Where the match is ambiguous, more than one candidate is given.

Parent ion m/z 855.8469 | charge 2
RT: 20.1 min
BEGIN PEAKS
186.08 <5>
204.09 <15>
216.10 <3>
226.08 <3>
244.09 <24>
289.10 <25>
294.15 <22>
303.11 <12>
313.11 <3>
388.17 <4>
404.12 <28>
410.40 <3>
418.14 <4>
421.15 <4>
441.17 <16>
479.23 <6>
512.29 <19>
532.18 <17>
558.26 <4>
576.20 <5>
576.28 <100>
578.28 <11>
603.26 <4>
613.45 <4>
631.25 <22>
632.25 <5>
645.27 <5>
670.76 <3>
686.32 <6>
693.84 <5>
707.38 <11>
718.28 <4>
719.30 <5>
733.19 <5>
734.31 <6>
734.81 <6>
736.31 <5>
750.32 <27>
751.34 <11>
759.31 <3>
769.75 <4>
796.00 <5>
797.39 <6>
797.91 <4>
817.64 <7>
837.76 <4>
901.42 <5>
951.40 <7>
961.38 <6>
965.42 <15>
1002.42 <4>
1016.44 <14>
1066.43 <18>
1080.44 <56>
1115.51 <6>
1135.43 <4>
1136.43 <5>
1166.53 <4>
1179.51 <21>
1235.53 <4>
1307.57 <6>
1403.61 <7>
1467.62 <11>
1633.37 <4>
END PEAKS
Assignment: DQC[Carbamidomethyl]QVDSQC[Propionamide]PGQM[Oxidation]K
Match probability: 0.90
Alternative assignments: nothing close
Modified residues: carbamidomethylation on C3, propionamide on C9 and oxidation on M13; Monoisotopic mass: 1709.6807 Da; Precursor error: -0.9 ppm; Explained intensity: 69%; Protein: WAP four-disulfide core domain protein 2 (WFDC2, Q14508); Protein positions: 95-108; Neutral mass: 1709.679 Da
Matched peaks: 216.10: a2+; 226.08: b2-H2O+; 244.09: b2+; 289.10: int(QC[Carbamidomethyl]); 294.15: y2+; 303.11: int(QC[Propionamide]); 388.17: int(C[Carbamidomethyl]QV); 404.12: b3+; 479.23: y4+; 512.29: y5-CH4SO+; 532.18: b4+; 576.28: y5+; 603.26: a5+; 631.25: b5+; 734.31: y12++; 734.81: y12++ isotope; 750.32: y6+; 901.42: y8-CH4SO+; 961.38: b8+; 965.42: y8+; 1016.44: y9-CH4SO+; 1080.44: y9+; 1115.51: y10-CH4SO+; 1135.43: b9+; 1136.43: b9+ isotope; 1179.51: y10+; 1307.57: y11+; 1403.61: y12-CH4SO+; 1467.62: y12+

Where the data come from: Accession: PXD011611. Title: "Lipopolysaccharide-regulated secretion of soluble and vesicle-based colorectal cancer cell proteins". Source species: Homo sapiens. Recorded for this sample: health: colorectal cancer. The proteins underwent trypsin digestion. Instrument: Q Exactive, HCD.